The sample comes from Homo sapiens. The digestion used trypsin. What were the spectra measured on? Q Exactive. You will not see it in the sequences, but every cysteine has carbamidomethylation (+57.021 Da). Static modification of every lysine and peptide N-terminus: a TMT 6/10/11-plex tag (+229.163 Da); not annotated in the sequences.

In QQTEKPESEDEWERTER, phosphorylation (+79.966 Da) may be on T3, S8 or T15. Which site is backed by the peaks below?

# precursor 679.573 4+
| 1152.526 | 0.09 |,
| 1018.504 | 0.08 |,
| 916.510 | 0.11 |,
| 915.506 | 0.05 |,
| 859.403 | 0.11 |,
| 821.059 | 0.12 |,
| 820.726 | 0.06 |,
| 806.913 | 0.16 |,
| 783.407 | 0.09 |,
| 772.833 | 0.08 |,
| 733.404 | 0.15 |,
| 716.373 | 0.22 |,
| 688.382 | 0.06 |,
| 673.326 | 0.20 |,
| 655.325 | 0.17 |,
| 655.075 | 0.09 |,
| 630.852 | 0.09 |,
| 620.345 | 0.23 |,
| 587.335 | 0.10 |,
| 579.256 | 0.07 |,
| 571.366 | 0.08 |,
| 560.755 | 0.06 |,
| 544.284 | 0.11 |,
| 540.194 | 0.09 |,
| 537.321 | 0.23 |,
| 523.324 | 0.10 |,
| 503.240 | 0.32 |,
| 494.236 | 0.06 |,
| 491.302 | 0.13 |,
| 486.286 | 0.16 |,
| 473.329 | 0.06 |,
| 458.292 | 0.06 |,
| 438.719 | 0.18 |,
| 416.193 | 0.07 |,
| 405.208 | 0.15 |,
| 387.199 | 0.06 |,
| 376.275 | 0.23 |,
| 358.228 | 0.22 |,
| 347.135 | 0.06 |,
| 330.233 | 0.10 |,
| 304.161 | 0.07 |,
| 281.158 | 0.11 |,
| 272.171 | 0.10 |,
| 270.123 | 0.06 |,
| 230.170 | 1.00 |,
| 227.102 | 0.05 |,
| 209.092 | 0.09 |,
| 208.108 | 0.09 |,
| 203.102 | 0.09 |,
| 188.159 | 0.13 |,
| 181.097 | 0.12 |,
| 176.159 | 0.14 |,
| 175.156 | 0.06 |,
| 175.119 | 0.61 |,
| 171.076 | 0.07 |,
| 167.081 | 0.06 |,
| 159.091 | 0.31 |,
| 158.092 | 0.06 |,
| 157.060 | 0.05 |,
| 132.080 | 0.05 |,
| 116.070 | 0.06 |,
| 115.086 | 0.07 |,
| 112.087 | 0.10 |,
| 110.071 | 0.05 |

The site that agrees with b(5) 2+ at 537.321, b(3) at 587.335 and b(4) at 716.373 is S8 and not T3. Take y(3) at 405.208, y(6) 2+ at 438.719 and y(7) 2+ at 503.240: this evidence fits S8 and not T15. The peptide is QQTEKPES(ph)EDEWERTER; the site is S8.

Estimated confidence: near certain, 99%
What each peak is: 112.087 = immonium R-NH3, 158.092 = y(1)-NH3, 159.091 = immonium W, 175.119 = y(1), 209.092 = internal-PE-H2O, 227.102 = internal-PE, 230.170 = intact tag, 281.158 = y(4) 2+, 304.161 = y(2), 330.233 = a(1), 358.228 = b(1), 387.199 = y(3)-H2O, 405.208 = y(3), 438.719 = y(6) 2+, 458.292 = a(2), 486.286 = b(2), 494.236 = y(7)-H2O 2+, 503.240 = y(7) 2+, 537.321 = b(5) 2+, 544.284 = y(4)-NH3, 560.755 = y(8) 2+, 587.335 = b(3), 655.075 = precursor-H3PO4 4+, 655.325 = precursor-H3PO4 4+ iso1, 673.326 = y(5)-NH3, 688.382 = a(4), 716.373 = b(4), 772.833 = y(12)-H3PO4 2+, 806.913 = b(10)-H3PO4 2+, 859.403 = y(6)-NH3